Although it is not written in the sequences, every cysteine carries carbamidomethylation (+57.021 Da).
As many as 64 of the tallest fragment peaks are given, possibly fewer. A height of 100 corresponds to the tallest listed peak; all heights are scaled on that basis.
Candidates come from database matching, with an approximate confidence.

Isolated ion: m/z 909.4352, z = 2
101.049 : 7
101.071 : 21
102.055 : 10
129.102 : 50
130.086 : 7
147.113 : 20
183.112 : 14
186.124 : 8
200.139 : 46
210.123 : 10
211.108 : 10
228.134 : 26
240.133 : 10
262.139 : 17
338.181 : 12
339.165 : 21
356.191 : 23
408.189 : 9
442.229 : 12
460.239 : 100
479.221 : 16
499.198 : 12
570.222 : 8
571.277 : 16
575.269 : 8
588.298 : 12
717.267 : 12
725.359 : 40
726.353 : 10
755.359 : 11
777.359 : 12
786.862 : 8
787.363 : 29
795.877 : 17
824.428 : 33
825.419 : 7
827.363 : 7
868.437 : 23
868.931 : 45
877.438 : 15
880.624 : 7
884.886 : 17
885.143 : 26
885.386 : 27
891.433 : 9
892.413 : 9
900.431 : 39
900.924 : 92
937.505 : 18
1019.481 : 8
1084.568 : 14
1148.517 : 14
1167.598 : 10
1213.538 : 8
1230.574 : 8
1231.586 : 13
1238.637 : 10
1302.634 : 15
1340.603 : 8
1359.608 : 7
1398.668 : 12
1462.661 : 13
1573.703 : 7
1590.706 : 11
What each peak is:
y1+: 147.113
y2+: 262.139
y4+: 460.239
y5+: 588.298
y6+: 725.359
y7+: 824.428
y8+: 937.505
y9+: 1084.568
y11+: 1302.634
y12+: 1462.661
y13++: 795.877
b2+: 228.134
b3+: 356.191
b10+: 1230.574
y1-H2O+: 129.102
y1-NH3+: 130.086
y4-H2O+: 442.229
y5-NH3+: 571.277
y13-NH3+: 1573.703
y13-H2O++: 786.862
y13-NH3++: 787.363
b2-H2O+: 210.123
b2-NH3+: 211.108
b3-H2O+: 338.181
b3-NH3+: 339.165
b4-NH3+: 499.198
b6-NH3+: 717.267
b10-NH3+: 1213.538
b11-H2O+: 1340.603
a1+: 101.071
a2+: 200.139
prec-CH4SO++: 877.438
prec-H2O++: 900.431
prec-NH3++: 900.924
ID: QVQCAM[+15.9949]FIVHQPTDK, probability 99%
Formula: C78H124N22O24S2 | Calculated mass: 1816.8600 Da | Mass error: -2.3 ppm | Share of listed intensity explained: 67% | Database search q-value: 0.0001 | Protein: Ribulose bisphosphate carboxylase small subunit, chloroplastic (RBCS, A0A176WD83) | Protein positions: 168-182 | Taxon: Marchantia polymorpha | Residues whose order the peaks leave open: Q1-V2, A5-M6, P12-T13

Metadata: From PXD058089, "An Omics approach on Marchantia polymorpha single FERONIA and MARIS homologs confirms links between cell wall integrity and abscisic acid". Sampled organism(s): Marchantia polymorpha. Sample details: run type: fraction series; material: thallus with rhizoids; pooled conditions: Tak-1, Tak-2, Mpfer-1, Mpmri-1; extract: strong cation exchange fractionation; fraction: SCX fraction 5. The proteins underwent trypsin digestion. Setup: Q Exactive Plus, HCD.